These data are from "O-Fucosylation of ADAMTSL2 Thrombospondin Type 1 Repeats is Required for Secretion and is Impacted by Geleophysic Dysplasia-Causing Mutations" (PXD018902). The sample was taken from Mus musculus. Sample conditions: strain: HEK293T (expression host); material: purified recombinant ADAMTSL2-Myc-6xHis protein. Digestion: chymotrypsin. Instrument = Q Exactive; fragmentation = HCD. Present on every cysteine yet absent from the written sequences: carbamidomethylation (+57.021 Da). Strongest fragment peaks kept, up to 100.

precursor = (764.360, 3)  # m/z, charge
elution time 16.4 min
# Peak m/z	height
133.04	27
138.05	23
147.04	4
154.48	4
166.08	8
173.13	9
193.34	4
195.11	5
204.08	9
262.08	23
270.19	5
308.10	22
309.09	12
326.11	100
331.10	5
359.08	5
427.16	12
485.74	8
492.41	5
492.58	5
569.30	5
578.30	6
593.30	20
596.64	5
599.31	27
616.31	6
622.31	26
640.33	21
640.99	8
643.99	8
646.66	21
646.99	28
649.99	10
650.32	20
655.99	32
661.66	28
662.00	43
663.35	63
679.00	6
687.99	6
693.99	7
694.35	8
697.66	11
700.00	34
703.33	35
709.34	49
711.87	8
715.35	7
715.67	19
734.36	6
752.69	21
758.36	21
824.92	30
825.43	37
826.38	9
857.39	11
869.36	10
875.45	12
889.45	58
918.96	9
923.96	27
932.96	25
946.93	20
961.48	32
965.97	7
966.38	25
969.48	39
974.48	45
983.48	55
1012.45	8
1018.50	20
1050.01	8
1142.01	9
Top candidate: IRSGPECGLARKPPEESTCF [99%]
Modified residues: only the fixed ones; Elemental formula: C96H155N29O32S2; Calculated mass: 2290.0834 Da; Measured neutral mass: 2290.058 Da
Fragment annotation: C(cam) immonium (133.04); y1 (166.08); internal PP (195.11); internal TC (262.08); b2 (270.19); y2-H2O (308.10); y2 (326.11); y3 (427.16); b9^2 (485.74); b11^2 (599.31); b6 (640.33); b12^2 (663.35); y12-NH3^2 (709.34); b13^2 (711.87); p-H2O^3 (758.36); b15^2 (824.92); b15^2 13C (825.43); y14^2 (826.38); b8 (857.39); b16^2 (889.45); b17-H2O^2 (923.96); b17^2 (932.96); y8 (966.38); b18-H2O^2 (974.48); b18^2 (983.48)